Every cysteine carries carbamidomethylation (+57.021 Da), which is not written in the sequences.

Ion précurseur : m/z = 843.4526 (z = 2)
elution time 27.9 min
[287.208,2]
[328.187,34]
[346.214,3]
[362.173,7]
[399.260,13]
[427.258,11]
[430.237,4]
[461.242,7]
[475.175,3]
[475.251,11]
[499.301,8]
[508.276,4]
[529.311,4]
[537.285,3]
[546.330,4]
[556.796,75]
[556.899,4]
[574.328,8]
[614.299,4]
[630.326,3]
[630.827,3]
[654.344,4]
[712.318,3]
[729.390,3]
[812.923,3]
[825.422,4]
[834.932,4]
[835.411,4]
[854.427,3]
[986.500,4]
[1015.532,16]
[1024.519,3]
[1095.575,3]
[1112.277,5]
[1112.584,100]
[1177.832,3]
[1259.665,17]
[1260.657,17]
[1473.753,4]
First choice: VLDVFPPYQQPQVR
Chance of being right: 90%
Competing matches: nothing close
Elemental formula: C79H120N20O21 | Calculated monoisotopic mass: 1684.8937 Da | Precursor error: -1.8 ppm | Bond coverage: 6 of 13 | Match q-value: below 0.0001 | Order not shown by the fragments: V1-L2, P7-Q10, P11-R14
Ion assignments: b3 328.187, int. DVF 362.173, a4 399.260, b4 427.258, y4 499.301, y8 2+ 508.276, a5 546.330, y9 2+ 556.796, b5 574.328, int. PPYQQ 614.299, y10 2+ 630.326, y10 2+ isotope 630.827, parent-NH3 2+ 834.932, y8 1015.532, y9-NH3 1095.575, y9 1112.584, y10 1259.665, y12 1473.753

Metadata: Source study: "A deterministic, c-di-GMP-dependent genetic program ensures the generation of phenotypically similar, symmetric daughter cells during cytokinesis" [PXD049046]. Source organism: Myxococcus xanthus. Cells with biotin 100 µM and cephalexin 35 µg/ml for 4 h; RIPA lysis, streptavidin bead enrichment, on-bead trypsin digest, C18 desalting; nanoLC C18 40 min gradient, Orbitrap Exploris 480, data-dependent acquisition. Recorded for this sample: material: cells; treatment: biotin 100 µM and cephalexin 35 µg/ml; time: 4 h; medium: 1% CTT liquid medium; extract: streptavidin enrichment of biotinylated proteins, on-bead tryptic digest. Protease for the digest: trypsin. Instrument = Orbitrap Exploris 480; fragmentation = HCD.